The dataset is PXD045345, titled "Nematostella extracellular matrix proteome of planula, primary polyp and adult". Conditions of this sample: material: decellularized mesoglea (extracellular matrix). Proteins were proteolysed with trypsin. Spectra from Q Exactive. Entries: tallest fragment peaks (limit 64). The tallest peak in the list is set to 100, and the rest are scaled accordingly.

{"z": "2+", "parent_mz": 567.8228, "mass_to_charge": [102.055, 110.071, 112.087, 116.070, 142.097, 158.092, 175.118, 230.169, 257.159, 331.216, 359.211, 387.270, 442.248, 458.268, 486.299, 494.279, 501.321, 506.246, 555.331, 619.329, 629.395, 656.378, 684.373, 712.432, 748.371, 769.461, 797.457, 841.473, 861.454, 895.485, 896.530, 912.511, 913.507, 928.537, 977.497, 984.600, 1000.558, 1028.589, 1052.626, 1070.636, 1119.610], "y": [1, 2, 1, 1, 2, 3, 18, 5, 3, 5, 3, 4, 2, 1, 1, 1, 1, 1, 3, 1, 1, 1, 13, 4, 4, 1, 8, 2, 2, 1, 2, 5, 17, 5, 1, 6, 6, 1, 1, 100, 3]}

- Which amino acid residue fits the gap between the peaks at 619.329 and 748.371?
  The separation is 129.042, consistent with glutamate (E) at residue mass 129.043.

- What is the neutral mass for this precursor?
  That works out to 1133.631 Da: (m/z − 1.00728) × 2.

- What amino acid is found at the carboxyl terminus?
  Arginine (R)

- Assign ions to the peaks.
  175.118: y1
387.270: y3
629.395: y5
359.211: b1
506.246: b2
619.329: b3
748.371: b4
861.454: b5
158.092: y1-NH3
257.159: y2-NH3
712.432: y6-CH4SO
442.248: b2-CH4SO
555.331: b3-CH4SO
684.373: b4-CH4SO
797.457: b5-CH4SO
896.530: b6-CH4SO
331.216: a1
102.055: immonium E
112.087: immonium R-NH3
230.169: tag ion

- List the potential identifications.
  (tmt)-EM(ox)LEIVR
Conf.: 99%

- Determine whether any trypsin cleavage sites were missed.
  It has none.

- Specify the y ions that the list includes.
  y1, y3 and y5.

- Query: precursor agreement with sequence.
  Calculated m/z: 567.8231; error: -0.6 ppm.